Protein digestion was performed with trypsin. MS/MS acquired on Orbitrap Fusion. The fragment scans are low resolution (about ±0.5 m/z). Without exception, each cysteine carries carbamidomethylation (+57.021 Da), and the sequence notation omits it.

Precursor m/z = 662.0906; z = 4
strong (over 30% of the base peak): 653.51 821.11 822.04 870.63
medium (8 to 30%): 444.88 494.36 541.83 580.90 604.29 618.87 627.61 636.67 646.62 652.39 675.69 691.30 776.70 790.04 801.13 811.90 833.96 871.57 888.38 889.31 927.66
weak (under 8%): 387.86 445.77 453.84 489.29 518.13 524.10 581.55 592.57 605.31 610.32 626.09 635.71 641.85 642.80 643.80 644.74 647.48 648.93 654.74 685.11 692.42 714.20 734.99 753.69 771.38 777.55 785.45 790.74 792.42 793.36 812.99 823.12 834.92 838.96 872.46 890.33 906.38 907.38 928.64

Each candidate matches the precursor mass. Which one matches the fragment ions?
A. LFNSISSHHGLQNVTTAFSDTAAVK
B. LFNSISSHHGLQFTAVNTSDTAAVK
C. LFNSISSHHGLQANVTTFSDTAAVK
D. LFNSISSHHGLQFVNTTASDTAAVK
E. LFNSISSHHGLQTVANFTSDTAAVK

The answer is LFNSISSHHGLQFTAVNTSDTAAVK, option B.

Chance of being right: 0.99
Matched peaks: 489.29 [y5], 604.29 [y6], 691.30 [y7], 792.42 [y8], 906.38 [y9], 821.11 [b15^2], 870.63 [b16^2], 927.66 [b17^2], 618.87 [b17^3], 833.96 [b24^3], 888.38 [y9-H2O], 652.39 [b12-H2O^2 or b18^3], 811.90 [y16^2 or b15-H2O^2], 605.31 [y6+i], 692.42 [y7+i], 889.31 [y9-H2O+i], 907.38 [y9+i]